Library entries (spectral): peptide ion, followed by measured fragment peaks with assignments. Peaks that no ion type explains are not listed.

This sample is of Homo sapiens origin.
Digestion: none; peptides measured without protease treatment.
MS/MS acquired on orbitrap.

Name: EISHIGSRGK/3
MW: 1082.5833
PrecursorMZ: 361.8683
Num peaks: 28
84.04 25 Imm-E-H2O
84.08 29 Imm-K-NH3
86.10 75 Imm-L/I
102.06 11 a1
110.07 42 Imm-H
112.09 5 Imm-R-NH3
129.10 24 y1-H2O
147.11 5 y1
187.11 6 y2-NH3
197.10 10 int SH-CO
215.14 13 a2
225.10 61 int SH
225.12 8 b2-H2O
252.15 6 y7 3+
252.65 14 y5 2+
281.16 13 y8 3+
309.19 11 y6 2+
338.18 14 int ISH
449.22 14 b4-H2O
486.28 7 y5-H2O
487.26 7 y5-NH3
504.29 72 y5
600.34 7 y6-NH3
617.37 61 y6
754.43 50 y7
823.45 19 y8-H2O
841.46 100 y8
937.48 20 b9
Conf.: 99%

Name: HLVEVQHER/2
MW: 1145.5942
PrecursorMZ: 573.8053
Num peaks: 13
84.04 8 Imm-E-H2O
86.10 18 Imm-L/I
101.07 12 Imm-Q
102.06 6 Imm-E
110.07 45 Imm-H
175.12 45 y1
223.16 39 a2
251.15 42 b2
332.21 9 b3-H2O
668.35 6 y5
797.38 27 y6
896.46 100 y7
1009.54 38 y8
Conf.: 99%

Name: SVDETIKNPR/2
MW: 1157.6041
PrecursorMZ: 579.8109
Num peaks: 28
84.04 1 Imm-E-H2O
84.08 3 Imm-K-NH3
86.10 8 Imm-L/I
102.06 2 Imm-E
112.09 3 Imm-R-NH3
159.11 56 a2
175.12 7 y1
187.11 18 b2
215.14 2 int TI
217.08 3 int DE-CO
245.08 7 int DE
272.17 12 y2
302.13 11 b3
328.11 4 int DET-H2O
346.13 4 int DET
369.19 2 y3-NH3
386.22 14 y3
431.18 2 b4
514.22 4 b5-H2O
514.31 23 y4
532.23 2 b5
627.39 22 y5
728.44 34 y6
839.47 14 y7-H2O
857.49 27 y7
954.50 6 y8-H2O
955.49 3 y8-NH3
972.51 100 y8
Conf.: 99%

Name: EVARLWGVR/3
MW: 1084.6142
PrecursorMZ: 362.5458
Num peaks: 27
84.05 5 Imm-E-H2O
86.10 26 Imm-L/I
102.06 3 a1
112.09 5 Imm-R-NH3
129.10 12 int GV-CO
157.10 3 int GV
159.09 42 Imm-W
175.12 24 y1
201.12 9 a2
228.15 3 int AR
250.64 4 y4-NH3 2+
274.19 3 y2
282.15 2 b3-H2O
300.17 1 int LW
314.18 3 y3-NH3
331.21 54 y3
369.21 3 b6-H2O 2+
385.23 2 y6-NH3 2+
420.75 1 y7-NH3 2+
438.25 53 b4-H2O
517.29 18 y4
527.31 3 int ARLW
551.33 21 b5-H2O
630.37 8 y5
786.48 22 y6
857.51 100 y7
956.58 10 y8
Conf.: 99%

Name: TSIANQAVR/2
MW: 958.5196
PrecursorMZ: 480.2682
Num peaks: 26
72.08 3 Imm-V
74.06 11 a1
84.05 2 Imm-Q-NH3
86.10 62 Imm-L/I
87.06 1 Imm-N
157.13 3 int IA-CO
158.09 1 y1-NH3
161.09 16 a2
171.08 5 b2-H2O
173.13 8 int SI-CO
175.12 15 y1
185.13 3 int IA
189.09 19 b2
201.12 3 int SI
274.19 3 y2
284.16 13 b3-H2O
302.17 4 b3
345.23 7 y3
456.26 1 y4-NH3
473.29 7 y4
570.30 2 y5-NH3
587.33 39 y5
641.34 4 y6-NH3
658.37 100 y6
771.45 33 y7
858.48 7 y8
Conf.: 99%